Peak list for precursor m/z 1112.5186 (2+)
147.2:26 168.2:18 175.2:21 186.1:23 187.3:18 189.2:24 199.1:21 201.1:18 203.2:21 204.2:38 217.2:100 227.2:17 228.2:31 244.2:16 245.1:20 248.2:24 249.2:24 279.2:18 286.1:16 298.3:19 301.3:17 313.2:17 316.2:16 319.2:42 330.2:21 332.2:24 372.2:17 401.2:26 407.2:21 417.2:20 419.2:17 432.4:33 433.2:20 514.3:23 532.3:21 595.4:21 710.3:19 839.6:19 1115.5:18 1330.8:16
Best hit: SELSDESFTINYQDYIATK
How sure: 0.99
PTMs: none
Chemical formula: C98H146N22O37
Matched intensity: 46%
Backbone bonds with an ion: 11 of 18
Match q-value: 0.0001
Taxon: Apis mellifera
Observed mass: 2223.023 Da
Stretches of unproven order: S1-E2, E6-I10, N11-Q13
What each peak is: 147.2 is y1+, 189.2 is a2+, 199.1 is b2-H2O+, 217.2 is b2+, 248.2 is y2+, 301.3 is y3-H2O+, 319.2 is y3+, 330.2 is b3+, 417.2 is b4+, 432.4 is y4+, 514.3 is b5-H2O+, 532.3 is b5+, 595.4 is y5+, 710.3 is y6+, 1115.5 is y9+

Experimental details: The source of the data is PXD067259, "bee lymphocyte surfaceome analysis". Sample from Apis mellifera. The digest was prepared with trypsin. MS/MS on Orbitrap Exploris 240, fragmentation by HCD. Expect fragment mass errors of up to 0.5 m/z.